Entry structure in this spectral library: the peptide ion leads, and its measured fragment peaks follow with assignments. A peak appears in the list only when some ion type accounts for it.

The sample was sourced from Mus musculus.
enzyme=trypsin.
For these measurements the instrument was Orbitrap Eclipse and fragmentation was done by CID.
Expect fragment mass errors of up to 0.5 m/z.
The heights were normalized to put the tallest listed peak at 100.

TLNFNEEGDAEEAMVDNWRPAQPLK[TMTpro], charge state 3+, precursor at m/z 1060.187
-----
1. 557.62:22 [y7^2+]
2. 590.48:6 [b5]
3. 661.45:25 [y3]
4. 707.63:33 [y9^2+]
5. 765.41:100 [y10^2+]
6. 814.87:77 [y11^2+ or y19-H2O^3+]
7. 915.80:55 [y13^2+]
8. 957.69:25 [y6]
9. 958.62:17 [y6 iso1]
10. 980.39:55 [y14^2+]
11. 1020.30:7 [b9]
12. 1044.96:32 [y15^2+]
13. 1080.43:16 [y16^2+]
14. 1137.87:16 [y17^2+]
15. 1259.99:11 [b22^2+]
16. 1295.34:27 [y20^2+]
17. 1426.10:22 [y22^2+]
-----
Estimated confidence: secure